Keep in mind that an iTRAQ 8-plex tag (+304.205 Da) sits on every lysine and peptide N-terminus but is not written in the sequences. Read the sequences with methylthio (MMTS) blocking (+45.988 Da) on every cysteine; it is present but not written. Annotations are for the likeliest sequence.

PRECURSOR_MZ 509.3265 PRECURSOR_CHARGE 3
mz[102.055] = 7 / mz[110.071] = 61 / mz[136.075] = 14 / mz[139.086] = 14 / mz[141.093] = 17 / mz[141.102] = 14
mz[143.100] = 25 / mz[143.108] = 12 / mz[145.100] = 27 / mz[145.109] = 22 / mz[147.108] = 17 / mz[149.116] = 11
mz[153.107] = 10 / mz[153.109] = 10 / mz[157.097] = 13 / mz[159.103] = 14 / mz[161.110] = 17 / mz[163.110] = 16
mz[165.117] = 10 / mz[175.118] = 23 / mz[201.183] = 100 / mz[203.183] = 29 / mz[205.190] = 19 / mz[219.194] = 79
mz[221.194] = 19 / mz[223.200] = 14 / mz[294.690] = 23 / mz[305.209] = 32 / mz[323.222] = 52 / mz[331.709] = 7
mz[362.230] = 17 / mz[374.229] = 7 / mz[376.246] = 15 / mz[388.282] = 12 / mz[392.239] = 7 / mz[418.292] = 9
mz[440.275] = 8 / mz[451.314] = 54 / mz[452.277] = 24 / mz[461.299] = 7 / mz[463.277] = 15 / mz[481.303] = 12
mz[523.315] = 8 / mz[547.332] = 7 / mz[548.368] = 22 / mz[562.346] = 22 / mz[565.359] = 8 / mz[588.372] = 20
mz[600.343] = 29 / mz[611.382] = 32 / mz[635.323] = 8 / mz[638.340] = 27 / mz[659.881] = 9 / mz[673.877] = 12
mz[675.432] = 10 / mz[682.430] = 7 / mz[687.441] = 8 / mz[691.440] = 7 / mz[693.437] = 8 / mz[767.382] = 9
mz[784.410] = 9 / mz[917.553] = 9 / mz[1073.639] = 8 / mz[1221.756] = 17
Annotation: 451.314: y1, 548.368: y2, 392.239: b1, 463.277: b2, 562.346: b3, 675.432: b4, 687.441: y3-NH3, 305.209: whole tag
Best match: SAVLFRPK
Estimated confidence: 90%
Calculated mass: 1524.9602 Da
Precursor mass error: -1.6 ppm
Explained intensity: 14%
Cleavages seen: 6 of 7
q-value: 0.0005
Neutral mass: 1524.958 Da
Order not shown by the fragments: F5-R6

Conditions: Species of origin: Triticum aestivum. Recorded for this sample: strain: near-isogenic line pair qDSI.4B.1-8; material: flag leaf; time: 7 days after anthesis; fraction: 8. Peptides were produced with trypsin as the protease. Instrument of acquisition: Q Exactive HF.